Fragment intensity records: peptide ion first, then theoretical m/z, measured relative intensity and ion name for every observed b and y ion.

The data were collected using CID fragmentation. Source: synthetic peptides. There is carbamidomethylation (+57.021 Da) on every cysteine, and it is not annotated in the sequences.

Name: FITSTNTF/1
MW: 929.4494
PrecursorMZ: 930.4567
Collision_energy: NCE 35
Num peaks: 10
362.207 10 b3
381.177 3 y3
449.239 2 b4
482.225 5 y4
550.287 17 b5
569.257 20 y5
664.330 33 b6
670.304 53 y6
765.378 100 b7
783.388 4 y7

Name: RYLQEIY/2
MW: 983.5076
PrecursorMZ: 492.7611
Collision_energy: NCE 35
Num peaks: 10
182.081 26 y1
295.165 5 y2
345.682 4 b5++
402.224 48 b6++
424.208 2 y3
433.256 2 b3
552.266 1 y4
561.314 5 b4
690.357 24 b5
803.441 100 b6

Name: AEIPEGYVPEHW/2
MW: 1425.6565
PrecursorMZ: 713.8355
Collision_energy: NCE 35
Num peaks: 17
314.171 8 b3
342.156 2 y2
540.266 1 b5
557.254 100 y9++
568.251 41 y4
597.288 2 b6
611.791 4 b11++
613.796 21 y10++
667.320 10 y5
760.351 7 b7
830.383 3 y6
859.420 31 b8
887.405 6 y7
1016.447 2 y8
1113.500 42 y9
1222.574 1 b11
1226.584 1 y10

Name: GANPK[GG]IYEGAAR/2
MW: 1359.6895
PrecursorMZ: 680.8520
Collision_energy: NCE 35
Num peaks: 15
340.162 2 b4
374.215 5 y4
503.257 4 y5
511.275 3 y8++
559.801 100 y9++
582.299 1 b5
616.823 23 y10++
652.341 1 y11++
666.321 13 y6
695.383 3 b6
779.405 9 y7
858.447 2 b7
987.489 2 b8
1021.543 1 y8
1118.595 5 y9